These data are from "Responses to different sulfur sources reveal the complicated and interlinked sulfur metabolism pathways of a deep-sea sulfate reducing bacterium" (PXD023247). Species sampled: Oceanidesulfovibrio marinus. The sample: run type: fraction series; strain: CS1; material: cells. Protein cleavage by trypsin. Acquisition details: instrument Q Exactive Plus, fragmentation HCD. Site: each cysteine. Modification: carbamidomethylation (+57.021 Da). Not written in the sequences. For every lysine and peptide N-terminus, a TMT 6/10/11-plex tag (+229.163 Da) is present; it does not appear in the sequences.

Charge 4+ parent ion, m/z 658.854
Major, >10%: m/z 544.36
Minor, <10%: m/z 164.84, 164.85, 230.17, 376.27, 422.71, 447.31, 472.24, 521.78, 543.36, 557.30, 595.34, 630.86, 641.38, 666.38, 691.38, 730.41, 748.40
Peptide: KTAEETAAAQPAEDALAETTR
How sure: low, 60%
Precursor neutral mass: 2631.387 Da
Explained peaks:
230.17	cleaved tag
595.34	b7^2+
630.86	b8^2+
666.38	b9^2+
730.41	b10^2+